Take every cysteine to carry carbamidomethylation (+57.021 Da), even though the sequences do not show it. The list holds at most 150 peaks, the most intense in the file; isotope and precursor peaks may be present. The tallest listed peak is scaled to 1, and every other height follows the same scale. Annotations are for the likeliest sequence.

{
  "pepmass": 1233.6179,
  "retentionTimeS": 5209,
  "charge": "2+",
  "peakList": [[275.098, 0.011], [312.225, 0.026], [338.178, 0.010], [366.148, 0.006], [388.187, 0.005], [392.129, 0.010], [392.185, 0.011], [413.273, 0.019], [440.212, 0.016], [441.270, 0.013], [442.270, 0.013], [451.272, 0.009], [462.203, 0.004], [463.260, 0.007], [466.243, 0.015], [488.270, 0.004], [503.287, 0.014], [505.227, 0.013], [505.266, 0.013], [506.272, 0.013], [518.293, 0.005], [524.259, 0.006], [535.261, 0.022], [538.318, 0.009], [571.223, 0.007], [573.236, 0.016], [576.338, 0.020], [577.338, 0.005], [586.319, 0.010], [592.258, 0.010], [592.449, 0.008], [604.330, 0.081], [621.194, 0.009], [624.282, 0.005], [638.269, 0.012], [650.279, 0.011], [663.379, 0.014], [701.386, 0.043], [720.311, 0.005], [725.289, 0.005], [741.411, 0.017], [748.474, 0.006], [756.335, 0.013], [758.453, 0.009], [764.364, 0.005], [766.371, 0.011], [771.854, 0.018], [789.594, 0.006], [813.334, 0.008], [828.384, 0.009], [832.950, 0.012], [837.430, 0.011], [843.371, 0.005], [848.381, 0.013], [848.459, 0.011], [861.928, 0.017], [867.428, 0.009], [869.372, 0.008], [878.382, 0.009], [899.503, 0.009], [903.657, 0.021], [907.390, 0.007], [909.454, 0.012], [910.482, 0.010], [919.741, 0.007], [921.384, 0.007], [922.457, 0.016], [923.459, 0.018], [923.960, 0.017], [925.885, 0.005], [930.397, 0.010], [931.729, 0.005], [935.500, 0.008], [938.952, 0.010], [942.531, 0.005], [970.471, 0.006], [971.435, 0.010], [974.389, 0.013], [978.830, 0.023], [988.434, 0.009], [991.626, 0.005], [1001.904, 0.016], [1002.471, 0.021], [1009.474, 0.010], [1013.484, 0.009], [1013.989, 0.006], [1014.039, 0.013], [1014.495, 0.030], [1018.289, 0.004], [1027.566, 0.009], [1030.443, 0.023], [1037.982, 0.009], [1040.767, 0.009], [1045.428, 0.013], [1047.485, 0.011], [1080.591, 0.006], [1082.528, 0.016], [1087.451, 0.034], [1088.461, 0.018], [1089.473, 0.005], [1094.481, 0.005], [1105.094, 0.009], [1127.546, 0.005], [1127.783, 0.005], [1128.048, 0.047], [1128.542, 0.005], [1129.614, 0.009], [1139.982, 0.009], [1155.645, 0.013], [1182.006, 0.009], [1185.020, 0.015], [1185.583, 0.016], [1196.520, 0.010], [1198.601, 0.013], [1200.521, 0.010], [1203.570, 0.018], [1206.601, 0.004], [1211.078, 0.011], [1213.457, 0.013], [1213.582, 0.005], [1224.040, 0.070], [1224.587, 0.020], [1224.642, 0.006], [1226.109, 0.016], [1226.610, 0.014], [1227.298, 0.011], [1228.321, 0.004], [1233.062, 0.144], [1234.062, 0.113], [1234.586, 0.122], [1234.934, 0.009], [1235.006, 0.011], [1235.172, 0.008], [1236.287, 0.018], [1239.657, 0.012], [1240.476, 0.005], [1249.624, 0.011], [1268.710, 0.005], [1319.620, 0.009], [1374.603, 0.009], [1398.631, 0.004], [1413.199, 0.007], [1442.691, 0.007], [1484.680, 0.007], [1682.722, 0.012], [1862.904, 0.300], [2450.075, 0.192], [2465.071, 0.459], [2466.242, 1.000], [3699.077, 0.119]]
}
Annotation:
338.18  y2 +YR
524.26  y3 +W
1030.44  y7
1087.45  y8 +G
1200.52  y9 +I
1862.90  y15
1013.48  y16^2+ +Y
1127.55  y18^2+ +VE
312.23  b3 +LVV
441.27  b4 +E
604.33  b5 +Y
701.39  b6 +P
923.46  y15-NH3^2+
586.32  b5-H2O
909.45  b8-NH3
413.27  a4
576.34  a5
2466.24  precursor
577.34  a5 M+1
923.96  y15-NH3^2+ M+1
1013.99  y16^2+ M+1
1088.46  y8 M+1
1089.47  y8 M+2
Candidates, best first:
- LVVEYPPQVQIIGYDNNWYR (probable, 90%)
Modified residues: none | Elemental formula: C116H168N28O32 | Monoisotopic mass: 2465.2379 Da | Precursor mass error: -6.8 ppm | Backbone bonds with an ion: 10 of 19 | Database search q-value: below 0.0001 | Measured neutral mass: 2465.221 Da | Residues the ladder does not order: L1-V2, P7-I11, Y14-N17, Y19-R20

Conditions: Cleaved with trypsin. Run on timsTOF Pro.